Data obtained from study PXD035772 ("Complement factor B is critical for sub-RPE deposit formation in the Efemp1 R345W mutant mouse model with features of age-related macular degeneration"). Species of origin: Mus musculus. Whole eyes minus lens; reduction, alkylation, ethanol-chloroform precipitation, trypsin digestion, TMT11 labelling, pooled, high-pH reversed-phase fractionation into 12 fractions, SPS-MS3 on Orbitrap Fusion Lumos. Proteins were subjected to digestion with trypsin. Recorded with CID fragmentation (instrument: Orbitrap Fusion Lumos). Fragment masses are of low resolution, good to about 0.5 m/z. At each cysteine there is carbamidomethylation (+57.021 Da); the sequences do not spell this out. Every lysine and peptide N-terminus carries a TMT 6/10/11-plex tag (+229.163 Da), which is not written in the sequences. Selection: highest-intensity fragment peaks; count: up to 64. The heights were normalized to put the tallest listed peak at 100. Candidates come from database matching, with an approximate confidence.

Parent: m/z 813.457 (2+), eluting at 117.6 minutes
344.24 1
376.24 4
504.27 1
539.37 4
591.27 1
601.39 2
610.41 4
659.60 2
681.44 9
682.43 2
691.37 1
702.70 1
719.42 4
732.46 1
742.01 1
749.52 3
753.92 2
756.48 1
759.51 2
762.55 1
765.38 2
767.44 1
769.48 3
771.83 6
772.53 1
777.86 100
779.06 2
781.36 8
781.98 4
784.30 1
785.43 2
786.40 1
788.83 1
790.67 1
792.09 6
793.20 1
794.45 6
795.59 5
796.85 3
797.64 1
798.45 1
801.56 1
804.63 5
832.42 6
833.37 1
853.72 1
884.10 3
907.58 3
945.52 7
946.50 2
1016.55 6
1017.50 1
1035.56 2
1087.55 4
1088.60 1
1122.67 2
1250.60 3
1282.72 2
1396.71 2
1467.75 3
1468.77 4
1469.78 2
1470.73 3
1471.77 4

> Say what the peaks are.
y4+ at 681.44, b6+ at 945.52, y5+ at 794.45, b5+ at 832.42, b7+ at 1016.55, precursor-H2O++ at 804.63, y3+ at 610.41, y2+ at 539.37, b4+ at 719.42, b8+ at 1087.55, y1+ at 376.24, y6+ at 907.58, b9+ at 1250.60, b6+ 13C at 946.50, y4+ 13C at 682.43, b5+ 13C at 833.37, b7+ 13C at 1017.50, b8+ 13C at 1088.60

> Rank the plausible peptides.
NCSQLIAAYK
ID confidence: very strong

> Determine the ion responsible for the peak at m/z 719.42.
The peak at m/z 719.42 is assigned to b4+, which represents the first 4 residues (NCSQ), charge 1+.

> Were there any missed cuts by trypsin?
There are none.

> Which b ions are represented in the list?
b4, b5, b6, b7, b8 and b9.